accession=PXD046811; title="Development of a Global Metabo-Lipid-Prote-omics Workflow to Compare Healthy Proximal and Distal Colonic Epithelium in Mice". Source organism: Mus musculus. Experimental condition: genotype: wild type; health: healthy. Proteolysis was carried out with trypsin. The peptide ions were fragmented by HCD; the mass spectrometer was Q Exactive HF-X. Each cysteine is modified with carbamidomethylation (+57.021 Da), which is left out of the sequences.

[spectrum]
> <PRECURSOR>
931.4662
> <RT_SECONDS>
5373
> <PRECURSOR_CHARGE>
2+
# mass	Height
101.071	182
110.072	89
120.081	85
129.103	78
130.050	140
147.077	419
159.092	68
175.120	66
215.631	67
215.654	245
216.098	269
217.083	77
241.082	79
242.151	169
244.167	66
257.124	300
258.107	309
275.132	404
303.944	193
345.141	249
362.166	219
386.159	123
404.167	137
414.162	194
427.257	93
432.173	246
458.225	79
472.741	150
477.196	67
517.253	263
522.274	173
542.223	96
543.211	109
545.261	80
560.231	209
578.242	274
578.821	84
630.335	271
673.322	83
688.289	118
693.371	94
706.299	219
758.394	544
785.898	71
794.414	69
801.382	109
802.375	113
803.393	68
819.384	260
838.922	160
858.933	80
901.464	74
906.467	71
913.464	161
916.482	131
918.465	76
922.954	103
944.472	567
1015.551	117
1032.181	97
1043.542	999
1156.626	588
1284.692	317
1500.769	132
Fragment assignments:
mz,ion
147.077,y1+
275.132,y2+
362.166,y3+
477.196,y4+
578.242,y5+
706.299,y6+
819.384,y7+
404.167,b3+
517.253,b4+
630.335,b5+
758.394,b6+
944.472,b7+
472.741,b7++
1043.542,b8+
522.274,b8++
1156.626,b9+
578.821,b9++
1284.692,b10+
693.371,b11++
1500.769,b12+
130.050,y1-NH3+
257.124,y2-H2O+
258.107,y2-NH3+
345.141,y3-NH3+
560.231,y5-H2O+
688.289,y6-H2O+
801.382,y7-H2O+
386.159,b3-H2O+
916.482,a7+
1015.551,a8+
922.954,precursor-NH3++
216.098,SQ internal
217.083,TD internal
242.151,LQ internal
432.173,QTDS internal
458.225,LQTD internal
101.071,Q immonium
110.072,H immonium
159.092,W immonium
Putative peptide: HHEILQWVLQTDSQQ - secure, 99%
Monoisotopic mass: 1860.9119 Da
Precursor error: +3.2 ppm
Matched intensity: 78%
Bond coverage: 12 of 14
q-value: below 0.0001
Precursor neutral mass: 1860.918 Da